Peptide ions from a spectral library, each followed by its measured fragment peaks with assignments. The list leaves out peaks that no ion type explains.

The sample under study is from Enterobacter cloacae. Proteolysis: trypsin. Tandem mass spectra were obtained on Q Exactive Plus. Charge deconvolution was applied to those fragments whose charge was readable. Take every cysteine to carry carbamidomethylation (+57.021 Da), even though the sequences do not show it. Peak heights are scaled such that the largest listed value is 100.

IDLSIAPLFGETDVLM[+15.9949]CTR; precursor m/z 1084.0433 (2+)
175.119[3] = y1
183.150[4] = internal PL-CO
201.124[6] = a2
211.145[4] = internal PL
229.119[6] = b2
272.160[3] = internal SIA
298.140[6] = internal DLS-H2O
316.150[4] = internal DLS
342.202[4] = b3
385.246[3] = internal LSIA
411.226[30] = b4-H2O
429.236[10] = b4
436.196[2] = y3
514.327[3] = a5
524.309[4] = b5-H2O
542.323[3] = b5
583.234[3] = y4
595.347[3] = b6-H2O
613.360[2] = b6
632.320[2] = y5-CH4SO
696.317[5] = y5
731.388[4] = y6-CH4SO
795.384[7] = y6
910.419[3] = y7
947.462[4] = y8-CH4SO
1011.462[8] = y8
1133.527[12] = y10-CH4SO
1140.504[4] = y9
1197.526[22] = y10
1280.597[8] = y11-CH4SO
1344.595[17] = y11
1457.678[5] = y12
1490.732[65] = y13-CH4SO
1554.730[100] = y13
1561.771[19] = y14-CH4SO
1607.762[2] = y14-H2O
1625.769[28] = y14
Certainty: 99%